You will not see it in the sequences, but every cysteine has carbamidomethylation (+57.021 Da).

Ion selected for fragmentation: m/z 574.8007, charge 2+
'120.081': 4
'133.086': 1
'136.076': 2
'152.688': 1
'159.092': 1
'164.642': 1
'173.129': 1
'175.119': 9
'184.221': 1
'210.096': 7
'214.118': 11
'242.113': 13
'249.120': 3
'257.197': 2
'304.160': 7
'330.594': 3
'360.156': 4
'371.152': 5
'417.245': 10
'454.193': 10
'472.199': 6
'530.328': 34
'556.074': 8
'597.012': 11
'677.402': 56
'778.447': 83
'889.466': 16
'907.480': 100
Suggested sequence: (fo)-GGVETFLLER
Estimated probability: 0.85
Runners-up: none
Mods: formylation on the N-terminus; Chemical formula: C51H81N13O17; Calculated monoisotopic mass: 1147.5873 Da; Explained intensity: 89%; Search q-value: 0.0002; Protein: Geranylgeranyl diphosphate reductase, chloroplastic (CHLRE_01g050950v5, A8HNE8); Residues: 101-110; Measured neutral mass: 1147.587 Da
Fragment ions: imm. F = 120.081, y1 = 175.119, a3 = 214.118, b3 = 242.113, y2 = 304.160, b4 = 371.152, y3 = 417.245, b5-H2O = 454.193, b5 = 472.199, y4 = 530.328, y5 = 677.402, y6 = 778.447, y7-H2O = 889.466, y7 = 907.480

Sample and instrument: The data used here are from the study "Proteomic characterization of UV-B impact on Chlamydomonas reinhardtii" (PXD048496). Sampled organism(s): Chlamydomonas reinhardtii. Conditions of this sample: material: cells, membrane-enriched pellet; treatment: UV-B; time: 16 h; medium: High Salt Medium. The protein sample was treated with trypsin for digestion. Spectrometer: Q Exactive HF.